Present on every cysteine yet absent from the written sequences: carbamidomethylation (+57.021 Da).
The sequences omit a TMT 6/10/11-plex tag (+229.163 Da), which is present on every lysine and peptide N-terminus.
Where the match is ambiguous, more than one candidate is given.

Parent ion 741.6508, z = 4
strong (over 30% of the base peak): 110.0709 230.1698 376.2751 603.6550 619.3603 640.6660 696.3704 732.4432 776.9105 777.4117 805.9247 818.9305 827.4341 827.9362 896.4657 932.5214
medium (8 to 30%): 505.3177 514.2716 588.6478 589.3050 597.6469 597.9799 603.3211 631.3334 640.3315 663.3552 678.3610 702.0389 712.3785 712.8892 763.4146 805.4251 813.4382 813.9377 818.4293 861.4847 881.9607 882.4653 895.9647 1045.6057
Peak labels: 376.2751 is y1+ +K | 505.3177 is y2+ +E | 619.3603 is y3+ +N | 732.4432 is y4+ +L | 861.4847 is y5+ +E | 932.5214 is y6+ +A | 1045.6057 is y7+ +L | 589.3050 is b3+ +EET | 514.2716 is b7++ | 776.9105 is b12++ | 827.4341 is b13++ +T | 895.9647 is b14++ +H | 597.6469 is b14+++ | 640.3315 is b15+++ +Q | 603.3211 is b9-H2O++ | 818.4293 is b13-H2O++ | 110.0709 is Imm-H | 230.1698 is cleaved tag | 597.9799 is b14+++ iso1 | 777.4117 is b12++ iso1 | 818.9305 is b13-H2O++ iso1 | 827.9362 is b13++ iso1 | 896.4657 is b14++ iso1
Potential peptides:
  EETPGQRPVVTETHQLAELNEK | almost certain
Calculated mass: 2962.5766 Da
Precursor mass error: -0.8 ppm
Matched intensity: 67%
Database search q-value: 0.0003
From protein: Serine/arginine repetitive matrix protein 2 (Srrm2, Q8BTI8)
Residues: 109-130
Protein's organism: Mus musculus
Observed mass: 2962.574 Da
Order not shown by the fragments: E1-T3, P4-R7, P8-E12

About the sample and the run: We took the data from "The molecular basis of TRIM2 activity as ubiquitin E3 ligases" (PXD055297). The study's record names Homo sapiens and Mus musculus. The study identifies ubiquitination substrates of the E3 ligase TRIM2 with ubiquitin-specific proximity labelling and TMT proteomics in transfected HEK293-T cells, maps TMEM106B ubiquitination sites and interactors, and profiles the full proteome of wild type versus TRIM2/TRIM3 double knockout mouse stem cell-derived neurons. Sample conditions: method: TMT isobaric labelling, high pH reversed-phase fractionation, nanoLC-MS/MS DDA; fraction: fraction 7. Digestion: trypsin. Ion dissociation was performed by HCD.